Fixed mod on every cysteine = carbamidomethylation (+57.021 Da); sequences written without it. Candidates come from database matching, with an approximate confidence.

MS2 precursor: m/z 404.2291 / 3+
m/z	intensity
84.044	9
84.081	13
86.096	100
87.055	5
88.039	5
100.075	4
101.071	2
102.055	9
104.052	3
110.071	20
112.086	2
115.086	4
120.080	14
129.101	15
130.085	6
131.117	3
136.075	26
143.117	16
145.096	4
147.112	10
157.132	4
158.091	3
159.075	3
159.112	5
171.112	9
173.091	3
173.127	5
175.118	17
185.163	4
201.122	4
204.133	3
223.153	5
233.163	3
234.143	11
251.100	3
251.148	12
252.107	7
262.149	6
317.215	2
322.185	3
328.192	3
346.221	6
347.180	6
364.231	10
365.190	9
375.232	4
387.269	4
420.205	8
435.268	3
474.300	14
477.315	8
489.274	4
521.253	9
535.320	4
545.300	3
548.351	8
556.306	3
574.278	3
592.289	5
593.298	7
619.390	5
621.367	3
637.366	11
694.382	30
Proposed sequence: HLILAAATGESK, 0.90
PTMs: none
Matched intensity: 51%
Cleavages seen: 9 of 11
Source protein: 14-3-3 protein epsilon (LOC115593449, A0A671W001)
Location: 108-119
Observed mass: 1209.665 Da
Order not shown by the fragments: H1-L2, G9-E10
Peak annotations:
* 147.112 = y1 +K
* 234.143 = y2 +S
* 420.205 = y4 +GE
* 521.253 = y5 +T
* 592.289 = y6 +A
* 251.148 = b2 +HL
* 364.231 = b3 +I
* 477.315 = b4 +L
* 548.351 = b5 +A
* 619.390 = b6 +A
* 489.274 = b10++
* 129.101 = y1-H2O
* 130.085 = y1-NH3
* 173.091 = y3-H2O++
* 574.278 = y6-H2O
* 346.221 = b3-H2O
* 223.153 = a2
* 159.075 = internal TG
* 84.044 = E-H2O immonium
* 84.081 = K-NH3 immonium
* 86.096 = L/I immonium
* 102.055 = E immonium
* 110.071 = H immonium

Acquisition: The analysed material came from Sparus aurata. Gilthead seabream were exposed to mild and more intense levels of different stressors (overcrowding, repeated net-handling, hypoxia) in triplicate tanks, with four fish per tank sampled. Skin mucus proteomes were profiled by shotgun proteomics to find minimally invasive stress biomarkers and stress-related pathway changes. Sample details: material: skin mucus; treatment: repeated net-handling. Digestion of the proteins employed trypsin. Acquisition was done on Q Exactive.